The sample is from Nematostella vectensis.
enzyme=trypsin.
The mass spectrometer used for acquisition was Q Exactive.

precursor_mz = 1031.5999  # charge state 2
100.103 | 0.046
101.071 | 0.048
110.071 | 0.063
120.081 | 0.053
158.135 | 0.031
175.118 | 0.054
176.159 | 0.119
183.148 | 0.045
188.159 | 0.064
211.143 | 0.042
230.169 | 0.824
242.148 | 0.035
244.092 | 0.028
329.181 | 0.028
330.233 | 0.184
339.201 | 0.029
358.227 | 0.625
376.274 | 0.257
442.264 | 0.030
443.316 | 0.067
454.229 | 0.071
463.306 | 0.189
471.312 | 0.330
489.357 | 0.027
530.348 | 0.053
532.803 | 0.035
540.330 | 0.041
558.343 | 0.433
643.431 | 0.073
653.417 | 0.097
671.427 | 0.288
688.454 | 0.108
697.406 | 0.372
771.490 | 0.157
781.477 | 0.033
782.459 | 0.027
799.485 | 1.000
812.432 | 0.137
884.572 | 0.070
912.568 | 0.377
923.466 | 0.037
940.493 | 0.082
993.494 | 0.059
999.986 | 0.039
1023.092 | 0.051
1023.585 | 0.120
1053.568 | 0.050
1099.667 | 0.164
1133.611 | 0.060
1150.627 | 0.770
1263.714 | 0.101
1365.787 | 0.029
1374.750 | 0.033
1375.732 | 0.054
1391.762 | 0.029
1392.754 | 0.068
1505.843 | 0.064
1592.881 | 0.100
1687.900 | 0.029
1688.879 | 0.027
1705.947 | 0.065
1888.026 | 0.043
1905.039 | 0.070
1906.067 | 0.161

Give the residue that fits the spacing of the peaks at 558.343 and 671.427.
A residue mass of 113.084, that of leucine or isoleucine (L/I), matches the observed gap of 113.084.

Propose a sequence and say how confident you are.
1) (tmt)-QLSLQIPLQDFSSK(tmt)	0.99

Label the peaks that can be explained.
y1 +K(tmt)	376.274
y2 +S	463.306
y4 +FS	697.406
y5 +D	812.432
y6 +Q	940.493
y7 +L	1053.568
y8 +P	1150.627
y9 +I	1263.714
y10 +Q	1391.762
b1 +(tmt)-Q	358.227
b2 +L	471.312
b3 +S	558.343
b4 +L	671.427
b5 +Q	799.485
b6 +I	912.568
b10	1365.787
y6-NH3	923.466
y10-NH3	1374.750
b3-H2O	540.330
b4-H2O	653.417
b5-H2O	781.477
b5-NH3	782.459
a1	330.233
a2	443.316
a3	530.348
a4	643.431
a5	771.490
a6	884.572
precursor-NH3²⁺	1023.092
internal IP-CO	183.148
internal IP	211.143
internal LQ	242.148
internal QD	244.092
internal SLQ	329.181
internal QIP	339.201
internal LSLQ	442.264
internal PLQD	454.229
imm(Q)	101.071
imm(F)	120.081
whole tag	230.169

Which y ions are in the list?
y1, y2, y4, y5, y6, y7, y8, y9 and y10.

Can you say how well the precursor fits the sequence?
With a calculated m/z of 1031.6011, the error comes to -1.1 ppm.

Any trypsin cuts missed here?
Missed cleavages: none.